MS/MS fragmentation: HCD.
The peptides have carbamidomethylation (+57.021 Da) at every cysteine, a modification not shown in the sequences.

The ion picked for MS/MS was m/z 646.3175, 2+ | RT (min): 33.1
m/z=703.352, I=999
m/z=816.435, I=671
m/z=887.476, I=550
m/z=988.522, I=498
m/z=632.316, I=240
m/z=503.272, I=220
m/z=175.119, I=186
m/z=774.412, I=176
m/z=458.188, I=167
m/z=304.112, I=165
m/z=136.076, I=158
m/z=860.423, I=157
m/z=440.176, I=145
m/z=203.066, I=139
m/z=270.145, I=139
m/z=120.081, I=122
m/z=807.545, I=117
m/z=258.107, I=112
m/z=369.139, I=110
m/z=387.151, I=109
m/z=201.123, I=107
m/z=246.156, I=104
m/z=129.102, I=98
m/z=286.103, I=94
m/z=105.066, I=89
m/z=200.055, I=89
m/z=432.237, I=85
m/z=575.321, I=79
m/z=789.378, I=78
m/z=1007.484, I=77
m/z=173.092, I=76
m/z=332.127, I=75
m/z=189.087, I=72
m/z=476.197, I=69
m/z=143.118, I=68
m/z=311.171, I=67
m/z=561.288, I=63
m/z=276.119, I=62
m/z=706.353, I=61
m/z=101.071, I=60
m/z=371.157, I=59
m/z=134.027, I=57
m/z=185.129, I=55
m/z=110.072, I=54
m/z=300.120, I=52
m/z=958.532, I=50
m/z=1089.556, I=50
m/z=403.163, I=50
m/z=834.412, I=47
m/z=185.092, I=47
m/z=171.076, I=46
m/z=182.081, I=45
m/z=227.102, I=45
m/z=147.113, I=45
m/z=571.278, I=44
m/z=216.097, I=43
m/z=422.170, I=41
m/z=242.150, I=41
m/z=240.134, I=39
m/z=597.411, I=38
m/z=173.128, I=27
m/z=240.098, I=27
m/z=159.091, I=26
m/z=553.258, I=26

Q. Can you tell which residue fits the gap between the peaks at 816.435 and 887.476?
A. Peak-to-peak difference 71.041; matches alanine (A), residue mass 71.037.

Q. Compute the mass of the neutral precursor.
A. Multiplying (m/z − 1.00728) by 2 gives a neutral mass of 1290.620 Da.

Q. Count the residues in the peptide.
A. The peptide has 12 residues.

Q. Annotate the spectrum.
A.
175.12	y1+ +R
246.16	y2+ +A
432.24	y3+ +W
503.27	y4+ +A
632.32	y5+ +E
703.35	y6+ +A
816.44	y7+ +I
887.48	y8+ +A
988.52	y9+ +T
203.07	b2+ +SN(deam)
304.11	b3+ +T
476.20	b5+ +TA
286.10	b3-H2O+
387.15	b4-H2O+
458.19	b5-H2O+
571.28	b6-H2O+
276.12	a3+
173.09	TA internal
185.13	AI internal
159.09	imm(W)

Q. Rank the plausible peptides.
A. SN(deam)TTAIAEAWAR (prob. 99%)

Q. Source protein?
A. Tubulin alpha-1A chain (TUBA1A, Q71U36), residues 379 to 390; it is shared, with other genes numbering 6.

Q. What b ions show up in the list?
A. b2, b3 and b5.

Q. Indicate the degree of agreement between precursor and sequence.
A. The computed m/z is 646.3175; the error is therefore 0.0 ppm.